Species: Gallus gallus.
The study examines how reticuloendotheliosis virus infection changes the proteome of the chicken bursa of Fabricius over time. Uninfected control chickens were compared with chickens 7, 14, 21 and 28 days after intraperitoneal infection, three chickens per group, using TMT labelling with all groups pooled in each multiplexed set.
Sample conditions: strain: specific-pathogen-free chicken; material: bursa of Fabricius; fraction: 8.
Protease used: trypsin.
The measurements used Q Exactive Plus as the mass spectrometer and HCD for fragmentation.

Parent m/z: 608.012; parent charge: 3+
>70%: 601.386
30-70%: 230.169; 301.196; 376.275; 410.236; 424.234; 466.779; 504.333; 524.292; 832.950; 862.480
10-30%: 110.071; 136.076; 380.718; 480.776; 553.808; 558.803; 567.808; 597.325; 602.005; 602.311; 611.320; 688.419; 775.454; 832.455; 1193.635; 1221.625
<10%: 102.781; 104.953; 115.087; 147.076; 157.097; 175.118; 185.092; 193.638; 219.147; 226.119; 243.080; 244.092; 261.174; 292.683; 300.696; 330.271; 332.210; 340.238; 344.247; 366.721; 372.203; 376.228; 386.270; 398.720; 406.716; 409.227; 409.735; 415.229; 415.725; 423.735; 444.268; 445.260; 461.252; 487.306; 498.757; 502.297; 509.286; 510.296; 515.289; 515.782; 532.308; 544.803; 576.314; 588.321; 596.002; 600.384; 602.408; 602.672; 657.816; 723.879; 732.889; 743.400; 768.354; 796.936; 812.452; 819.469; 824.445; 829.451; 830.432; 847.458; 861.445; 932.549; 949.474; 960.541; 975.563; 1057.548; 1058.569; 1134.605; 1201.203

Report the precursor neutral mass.
The neutral mass is 1821.014 Da, from (m/z − 1.00728) × 3.

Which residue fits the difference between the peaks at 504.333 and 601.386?
A gap of 97.053 fits proline (P), residue mass 97.053.

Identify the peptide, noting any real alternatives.
[+229.1629]-RYPNSISSSPQK[+229.1629]
Conf.: 99%

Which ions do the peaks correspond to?
m/z 376.275: y1
m/z 504.333: y2
m/z 601.386: y3
m/z 301.196: y3(2+)
m/z 688.419: y4
m/z 775.454: y5
m/z 862.480: y6
m/z 975.563: y7
m/z 386.270: b1
m/z 193.638: b1(2+)
m/z 380.718: b4(2+)
m/z 847.458: b5
m/z 424.234: b5(2+)
m/z 960.541: b6
m/z 480.776: b6(2+)
m/z 524.292: b7(2+)
m/z 1134.605: b8
m/z 567.808: b8(2+)
m/z 611.320: b9(2+)
m/z 723.879: b11(2+)
m/z 487.306: y2-NH3
m/z 292.683: y3-NH3(2+)
m/z 532.308: b2-NH3
m/z 743.400: b4-NH3
m/z 372.203: b4-NH3(2+)
m/z 829.451: b5-H2O
m/z 830.432: b5-NH3
m/z 415.229: b5-H2O(2+)
m/z 415.725: b5-NH3(2+)
m/z 515.289: b7-H2O(2+)
m/z 515.782: b7-NH3(2+)
m/z 558.803: b8-H2O(2+)
m/z 819.469: a5
m/z 932.549: a6
m/z 602.005: precursor-H2O(3+)
m/z 157.097: int(SP-CO)
m/z 185.092: int(SP)
m/z 226.119: int(PQ)
m/z 136.076: imm Y
m/z 230.169: intact tag

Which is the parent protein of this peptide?
Ubiquitin associated protein 2 like (UBAP2L, H9L3J8), residues 627 to 638.